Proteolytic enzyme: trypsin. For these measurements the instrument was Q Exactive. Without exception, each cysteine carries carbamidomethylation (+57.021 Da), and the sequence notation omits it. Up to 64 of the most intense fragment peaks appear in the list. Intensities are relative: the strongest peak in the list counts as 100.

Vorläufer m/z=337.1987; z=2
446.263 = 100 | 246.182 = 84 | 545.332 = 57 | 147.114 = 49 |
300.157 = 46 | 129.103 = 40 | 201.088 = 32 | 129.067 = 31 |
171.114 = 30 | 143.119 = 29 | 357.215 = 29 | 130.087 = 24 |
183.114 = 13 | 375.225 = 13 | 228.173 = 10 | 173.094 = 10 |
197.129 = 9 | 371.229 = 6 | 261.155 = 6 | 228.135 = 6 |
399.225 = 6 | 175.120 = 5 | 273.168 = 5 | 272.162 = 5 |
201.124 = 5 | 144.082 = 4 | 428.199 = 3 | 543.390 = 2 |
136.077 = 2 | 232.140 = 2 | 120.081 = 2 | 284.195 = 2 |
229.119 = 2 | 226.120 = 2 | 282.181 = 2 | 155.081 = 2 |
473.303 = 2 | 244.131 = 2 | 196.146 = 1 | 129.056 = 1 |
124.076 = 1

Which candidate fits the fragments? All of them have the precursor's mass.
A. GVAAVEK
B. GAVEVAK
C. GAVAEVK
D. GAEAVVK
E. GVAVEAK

Which one? C, GAVAEVK. Matched b and y ions per candidate: 4 for A, 6 for B, 8 for C, 5 for D and 3 for E.

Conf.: very high
Identified fragments: 129.067 -> b2, 129.103 -> y1-H2O, 130.087 -> y1-NH3, 143.119 -> int(AV-CO), 147.114 -> y1, 171.114 -> int(AV), 173.094 -> int(AE-CO), 201.088 -> int(AE), 201.124 -> int(EV-CO), 228.135 -> b3, 228.173 -> y2-H2O, 229.119 -> int(EV), 246.182 -> y2, 273.168 -> y5++, 300.157 -> int(VAE), 357.215 -> y3-H2O, 375.225 -> y3, 399.225 -> int(VAEV), 446.263 -> y4, 545.332 -> y5